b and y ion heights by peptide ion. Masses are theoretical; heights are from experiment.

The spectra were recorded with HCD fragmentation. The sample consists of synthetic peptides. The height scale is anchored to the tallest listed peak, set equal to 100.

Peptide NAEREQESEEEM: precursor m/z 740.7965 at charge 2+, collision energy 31
150.058	75	y1
186.087	22	b2
279.101	19	y2
315.130	8	b3
364.670	3	b6^2
408.144	6	y3
429.191	10	b7^2
471.231	16	b4
472.707	10	b8^2
537.228	13	b9^2
583.735	2	y9^2
600.274	14	b5
601.750	7	b10^2
624.218	1	y5
648.256	1	y10^2
666.271	1	b11^2
728.332	40	b6
857.375	86	b7
944.407	49	b8
1073.449	100	b9
1166.463	6	y9
1202.492	95	b10
1295.506	10	y10
1331.535	29	b11

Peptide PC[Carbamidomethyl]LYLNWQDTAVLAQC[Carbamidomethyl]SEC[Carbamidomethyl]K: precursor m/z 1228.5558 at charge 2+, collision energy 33
258.091	99	b2
307.143	32	y2
371.175	100	b3
436.186	5	y3
523.218	34	y4
534.238	62	b4
647.322	31	b5
683.249	40	y5
761.365	24	b6
811.307	35	y6
882.344	71	y7
947.444	9	b7
995.428	76	y8
1094.497	26	y9
1165.534	17	y10
1190.530	6	b9
1266.582	29	y11
1381.609	24	y12
1695.746	6	y14

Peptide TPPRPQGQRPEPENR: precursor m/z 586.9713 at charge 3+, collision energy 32
175.119	34	y1
199.108	16	b2
289.162	84	y2
452.262	10	b4
509.781	37	b9^2
515.257	47	y4
622.828	46	b11^2
654.326	55	y11^2
735.876	100	b13^2
741.353	40	y6
792.898	38	b14^2

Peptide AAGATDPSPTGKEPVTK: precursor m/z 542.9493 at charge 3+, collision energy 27
143.081	4	b2
147.113	5	y1
200.103	2	b3
248.160	6	y2
271.140	1	b4
430.248	1	y8^2
444.282	6	y4
478.774	100	y9^2
487.215	1	b6
522.290	2	y10^2
570.817	8	y11^2
573.324	4	y5
628.330	3	y12^2
678.854	6	y13^2
690.344	1	b15^2
701.419	2	y6
714.372	2	y14^2
742.883	15	y15^2
758.441	9	y7
778.402	1	y16^2
859.488	5	y8
956.541	3	y9

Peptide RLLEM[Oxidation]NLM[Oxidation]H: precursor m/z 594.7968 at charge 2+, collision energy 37
156.077	100	y1
270.192	2	b2
303.112	8	y2
330.181	5	b5^2
383.277	7	b3
387.202	3	b6^2
416.196	1	y3
443.744	2	b7^2
512.319	18	b4
659.354	11	b5
773.397	33	b6
886.482	10	b7
1033.517	3	b8

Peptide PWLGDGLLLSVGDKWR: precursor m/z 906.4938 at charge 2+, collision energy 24
175.119	39	y1
284.139	66	b2
397.223	30	b3
489.293	30	y3
569.272	100	b5
604.320	24	y4
661.342	39	y5
760.410	22	y6
764.928	50	y14^2
847.442	63	y7
857.967	28	y15^2
960.526	39	y8
965.545	24	b9
1073.610	66	y9
1243.716	72	y11
1323.694	28	b13
1415.764	48	y13
1528.848	43	y14

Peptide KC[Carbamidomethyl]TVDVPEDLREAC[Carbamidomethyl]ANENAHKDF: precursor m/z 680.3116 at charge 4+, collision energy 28
166.086	39	y1
273.637	8	y4^2
281.113	14	y2
289.133	16	b2
309.156	4	y5^2
366.177	14	y6^2
390.181	5	b3
409.208	26	y3
430.698	9	y7^2
487.720	9	y8^2
489.249	9	b4
523.239	8	y9^2
546.267	29	y4
558.927	88	y14^3
597.269	10	y15^3
603.254	5	y10^2
604.276	79	b5
617.304	19	y5
663.300	11	b17^3
672.634	79	y17^3
703.344	72	b6
705.657	18	y18^3
731.347	27	y6
757.369	17	b13^2
770.679	8	b20^3
813.378	23	b21^3
837.385	32	b14^2
837.886	29	y14^2
851.720	11	b22^3
860.390	23	y7
864.048	8	y22^3
872.903	35	b15^2
929.925	22	b16^2
959.921	14	y16^2
974.433	7	y8
994.446	14	b17^2
1008.447	100	y17^2
1044.467	21	b9
1045.470	14	y9
1057.982	10	y18^2
1115.495	21	y19^2

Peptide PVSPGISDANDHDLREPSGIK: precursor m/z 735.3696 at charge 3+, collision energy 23
147.113	2	y1
197.128	37	b2
284.160	53	b3
450.269	5	y8^2
501.303	2	y5
551.319	3	b6
576.312	12	y10^2
653.289	1	b13^2
726.365	11	y13^2
753.378	2	b8
783.879	4	y14^2
827.395	20	y15^2
852.403	2	b16^2
883.937	3	y16^2
899.531	2	y8
912.448	14	y17^2
960.974	100	y18^2
1004.490	97	y19^2
1029.498	3	b20^2
1053.485	3	b11
1054.024	9	y20^2
1151.617	2	y10
1305.571	1	b13

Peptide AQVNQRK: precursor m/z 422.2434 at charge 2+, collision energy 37
147.113	37	y1
200.103	74	b2
273.161	5	y4^2
299.171	2	b3
303.214	9	y2
322.696	6	y5^2
386.725	2	y6^2
431.272	18	y3
545.315	75	y4
644.384	100	y5
772.442	4	y6

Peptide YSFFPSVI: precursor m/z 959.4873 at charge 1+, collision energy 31
132.102	2	y1
231.170	23	y2
251.103	13	b2
318.202	7	y3
398.171	23	b3
415.255	100	y4
545.239	6	b4
562.324	15	y5
729.324	1	b6

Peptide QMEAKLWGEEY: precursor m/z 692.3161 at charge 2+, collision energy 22
182.081	100	y1
260.106	30	b2
311.124	60	y2
389.149	13	b3
440.166	7	y3
460.186	7	b4
497.188	35	y4
588.281	9	b5
601.779	41	b10^2
701.365	15	b6
796.351	18	y6
887.444	26	b7
924.446	28	y7
995.483	44	y8
1073.508	27	b9
1124.526	91	y9
1202.551	16	b10
1255.566	9	y10

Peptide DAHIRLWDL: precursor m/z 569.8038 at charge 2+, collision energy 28
132.102	7	y1
187.071	3	b2
247.129	13	y2
297.161	2	b5^2
324.130	38	b3
353.703	8	b6^2
433.208	2	y3
437.214	8	b4
446.743	25	b7^2
476.772	100	y7^2
504.257	75	b8^2
512.290	21	y8^2
546.292	1	y4
593.315	10	b5
702.393	35	y5
706.399	17	b6
815.477	50	y6
892.479	15	b7
952.536	11	y7
1007.506	11	b8

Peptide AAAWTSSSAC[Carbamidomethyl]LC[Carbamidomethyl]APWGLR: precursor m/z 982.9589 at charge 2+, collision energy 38
143.081	17	b2
175.119	100	y1
214.119	17	b3
628.357	73	y5
699.394	49	y6
859.424	41	y7
972.508	32	y8
1132.539	53	y9
1203.576	37	y10
1290.608	38	y11
1377.640	40	y12
1464.672	56	y13
1565.720	35	y14